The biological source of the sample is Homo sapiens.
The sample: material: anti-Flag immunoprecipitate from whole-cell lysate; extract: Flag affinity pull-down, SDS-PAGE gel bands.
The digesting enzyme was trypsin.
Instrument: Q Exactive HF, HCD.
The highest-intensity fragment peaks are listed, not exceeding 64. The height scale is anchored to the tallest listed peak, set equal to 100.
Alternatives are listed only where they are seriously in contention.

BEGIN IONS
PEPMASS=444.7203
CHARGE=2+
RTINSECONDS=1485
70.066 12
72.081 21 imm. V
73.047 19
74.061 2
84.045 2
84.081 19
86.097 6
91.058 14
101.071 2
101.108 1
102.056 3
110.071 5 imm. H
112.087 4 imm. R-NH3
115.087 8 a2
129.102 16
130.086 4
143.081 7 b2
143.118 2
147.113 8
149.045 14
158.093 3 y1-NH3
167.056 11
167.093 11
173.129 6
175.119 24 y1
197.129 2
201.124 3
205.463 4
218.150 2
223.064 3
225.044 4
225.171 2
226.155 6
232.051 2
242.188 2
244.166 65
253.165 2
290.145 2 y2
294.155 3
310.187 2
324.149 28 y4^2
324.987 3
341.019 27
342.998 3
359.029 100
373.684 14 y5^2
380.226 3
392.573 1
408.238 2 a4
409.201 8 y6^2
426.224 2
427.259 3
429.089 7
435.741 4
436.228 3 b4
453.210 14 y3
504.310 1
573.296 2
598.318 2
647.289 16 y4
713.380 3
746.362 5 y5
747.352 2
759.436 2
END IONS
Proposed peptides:
1) AAVH[Carbamidomethyl]YDR - 90%
Monoisotopic mass: 887.4250 Da; Mass error: +1.2 ppm; Matched intensity: 28%; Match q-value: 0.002; Protein match: THO complex subunit 4 (ALYREF, Q86V81); Position in protein: 135-141; Order not shown by the fragments: none